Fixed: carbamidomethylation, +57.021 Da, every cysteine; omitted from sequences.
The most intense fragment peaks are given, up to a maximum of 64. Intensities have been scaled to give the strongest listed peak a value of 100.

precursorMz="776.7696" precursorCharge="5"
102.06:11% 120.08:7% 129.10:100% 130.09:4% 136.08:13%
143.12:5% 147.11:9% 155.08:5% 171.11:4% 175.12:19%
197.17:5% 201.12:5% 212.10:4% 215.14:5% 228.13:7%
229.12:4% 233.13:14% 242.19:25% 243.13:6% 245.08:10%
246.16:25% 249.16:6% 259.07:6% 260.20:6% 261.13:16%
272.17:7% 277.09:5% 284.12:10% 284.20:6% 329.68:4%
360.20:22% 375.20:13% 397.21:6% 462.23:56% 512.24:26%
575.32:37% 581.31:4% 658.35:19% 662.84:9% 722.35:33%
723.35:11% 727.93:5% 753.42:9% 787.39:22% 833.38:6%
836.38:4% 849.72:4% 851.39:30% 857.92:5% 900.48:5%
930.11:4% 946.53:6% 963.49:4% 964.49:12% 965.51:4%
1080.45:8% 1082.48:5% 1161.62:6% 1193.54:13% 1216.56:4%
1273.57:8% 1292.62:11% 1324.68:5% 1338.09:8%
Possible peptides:
* LKPGEIDPNPETKPARPDPIDM(+15.99)DEDELEM(+15.99)LSEAR, highly likely
Elemental formula: C163H263N43O62S2
Precursor mass error: -1.9 ppm
Explained intensity: 45%
Bonds covered: 9 of 33
From protein: Cell division cycle 5-like protein (CDC5L, Q99459)
Protein's organism: Homo sapiens
Neutral mass: 3878.812 Da
Fragment annotation:
mz,ion
462.23,y4
575.32,y5
722.35,y6
851.39,y7
512.24,internal PGEID
242.19,b2
246.16,y2
787.39,y7-CH4SO
175.12,y1
658.35,y6-CH4SO
375.20,y3
102.06,E immonium
284.12,internal PGE
753.42,b7
397.21,internal PGEI
833.38,y7-H2O
900.48,y8-CH4SO

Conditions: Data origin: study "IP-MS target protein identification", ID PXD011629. Experimental condition: material: SDS-PAGE gel band of immunoprecipitate; treatment: immunoprecipitation with monoclonal antibody; extract: antibody pull-down, in-gel digest. Digest: trypsin. Spectra were acquired by HCD fragmentation.